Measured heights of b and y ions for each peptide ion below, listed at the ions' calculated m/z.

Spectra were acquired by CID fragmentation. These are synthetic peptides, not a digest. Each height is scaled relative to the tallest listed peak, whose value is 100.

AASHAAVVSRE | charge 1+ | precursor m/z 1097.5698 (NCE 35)
367.172 11 b4
391.194 3 y3
438.210 27 b5
490.262 5 y4
509.247 46 b6
589.330 5 y5
608.315 94 b7
660.367 6 y6
707.383 75 b8
731.405 13 y7
794.416 19 b9
868.464 21 y8
950.517 100 b10
955.496 20 y9
1026.533 3 y10

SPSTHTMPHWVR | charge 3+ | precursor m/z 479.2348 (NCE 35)
175.119 6 y1
185.092 9 b2
272.124 8 b3
274.187 7 y2
299.166 9 y4++
306.143 4 b6++
347.693 17 y5++
373.172 16 b4
413.213 21 y6++
420.189 7 b8++
460.267 100 y3
463.737 34 y7++
510.231 5 b5
532.266 27 y8++
581.759 5 b10++
582.790 42 y9++
597.326 32 y4
611.278 6 b6
626.306 86 y10++
631.293 11 b11++
694.378 22 y5
742.319 10 b7
825.419 5 y6
839.372 1 b8
926.466 4 y7
976.431 1 b9
1063.525 1 y8

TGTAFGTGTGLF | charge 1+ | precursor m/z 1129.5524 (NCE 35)
331.161 1 b4
336.192 1 y3
437.239 2 y4
478.230 3 b5
494.261 4 y5
535.251 2 b6
595.309 18 y6
636.299 9 b7
652.330 47 y7
693.320 5 b8
794.368 13 b9
799.398 51 y8
851.389 10 b10
870.436 12 y9
964.473 100 b11
971.483 9 y10
1028.505 3 y11

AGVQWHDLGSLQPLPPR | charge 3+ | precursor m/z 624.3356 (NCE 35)
175.119 1 y1
185.116 1 y3++
228.134 1 b3
272.172 1 y2
290.184 14 y5++
340.169 1 b6++
354.214 3 y6++
356.193 1 b4
369.224 18 y3
397.683 1 b7++
410.756 1 y7++
454.225 1 b8++
454.272 1 y8++
482.309 4 y4
526.251 4 b10++
539.324 1 y10++
542.272 1 b5
579.361 99 y5
582.793 15 b11++
596.838 3 y11++
646.823 100 b12++
665.367 1 y12++
679.331 1 b6
695.349 3 b13++
707.420 10 y6
751.891 19 b14++
758.407 1 y13++
794.358 1 b7
800.418 1 b15++
820.504 1 y7
822.436 2 y14++
848.944 1 b16++
871.970 1 y15++
900.481 1 y16++
907.442 4 b8
907.536 4 y8
964.464 3 b9
964.557 3 y9
1051.496 4 b10
1164.580 4 b11
1192.668 1 y11
1292.638 8 b12
1502.775 1 b14

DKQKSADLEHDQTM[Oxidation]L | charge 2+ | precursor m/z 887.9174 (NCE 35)
279.137 4 y2
372.188 15 b3
380.185 12 y3
387.193 1 b7++
445.190 1 y7++
500.283 17 b4
508.244 14 y4
508.256 14 b9++
559.245 3 y9++
587.315 5 b5
623.271 14 y5
634.299 12 b11++
638.280 1 y11++
658.352 16 b6
698.329 17 b12++
702.327 5 y12++
748.852 44 b13++
760.329 69 y6
766.357 11 y13++
773.379 92 b7
822.370 97 b14++
830.404 100 y14++
886.463 1 b8
889.372 1 y7
1002.456 85 y8
1015.505 61 b9
1117.483 26 y9
1152.564 53 b10
1188.520 22 y10
1267.591 76 b11
1275.552 48 y11
1395.650 19 b12
1403.647 22 y12
1496.698 10 b13
1531.706 1 y13

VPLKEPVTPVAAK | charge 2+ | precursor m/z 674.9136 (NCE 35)
197.128 7 b2
218.150 6 y2
289.187 3 y3
310.213 12 b3
343.216 5 y7++
382.239 1 b7++
388.255 2 y4
438.307 17 b4
456.263 4 y9++
481.289 4 b9++
485.308 30 y5
520.311 14 y10++
566.342 3 b11++
567.350 38 b5
586.356 8 y6
601.861 16 b12++
625.379 49 y12++
664.403 3 b6
685.424 2 y7
763.471 2 b7
782.477 100 y8
864.519 7 b8
911.520 52 y9
961.572 4 b9
1039.615 15 y10
1060.640 3 b10
1131.677 7 b11
1152.699 8 y11
1202.714 8 b12
1249.751 1 y12

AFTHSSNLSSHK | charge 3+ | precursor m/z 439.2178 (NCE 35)
147.113 1 y1
186.106 1 y3++
219.113 8 b2
229.622 2 y4++
284.172 1 y2
286.164 4 y5++
320.160 2 b3
343.185 2 y6++
371.204 8 y3
373.167 3 b7++
386.701 2 y7++
429.709 10 b8++
430.217 10 y8++
457.219 1 b4
458.236 37 y4
473.225 2 b9++
498.746 9 y9++
516.741 1 b10++
544.251 1 b5
549.270 100 y10++
571.320 8 y5
585.270 5 b11++
622.805 16 y11++
631.283 1 b6
685.363 1 y6
745.326 10 b7
772.395 1 y7
858.410 2 b8
859.427 4 y8
996.486 1 y9
1032.474 1 b10

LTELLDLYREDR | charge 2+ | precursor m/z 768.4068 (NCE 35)
290.146 23 y2
344.182 15 b3
419.188 4 y3
426.222 60 y6++
457.266 7 b4
483.736 6 y7++
540.278 7 y8++
559.316 3 b9++
570.350 5 b5
575.290 3 y4
596.820 51 y9++
661.341 12 y10++
681.351 3 b11++
685.377 16 b6
711.865 20 y11++
738.353 13 y5
798.461 4 b7
851.437 39 y6
961.524 4 b8
966.464 6 y7
1079.548 4 y8
1117.625 9 b9
1192.632 1 y9
1246.668 55 b10
1321.675 1 y10
1361.695 100 b11
1422.722 1 y11

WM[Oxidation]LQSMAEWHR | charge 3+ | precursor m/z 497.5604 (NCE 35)
175.119 13 y1
249.632 14 y3++
312.178 12 y2
314.154 8 y4++
334.122 68 b2
415.192 8 y6++
447.206 6 b3
458.708 21 y7++
522.738 7 y8++
575.265 9 b4
579.280 100 y9++
627.300 19 y4
652.797 66 y10++
658.781 10 b10++
662.297 8 b5
698.337 27 y5
793.337 12 b6
829.377 7 y6
864.374 5 b7
916.409 2 y7
993.417 2 b8
1044.468 1 y8

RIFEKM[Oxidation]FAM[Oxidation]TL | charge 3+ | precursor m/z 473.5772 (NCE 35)
132.102 1 y1
233.150 22 y2
270.192 3 b2
273.655 1 b4++
337.703 3 b5++
380.185 6 y3
411.221 2 b6++
417.261 12 b3
451.222 5 y4
484.755 28 b7++
520.273 33 b8++
546.303 13 b4
593.791 68 b9++
598.291 1 y5
644.315 100 b10++
674.398 8 b5
745.326 1 y6
821.434 1 b6
873.421 1 y7
1002.463 1 y8
1039.539 1 b8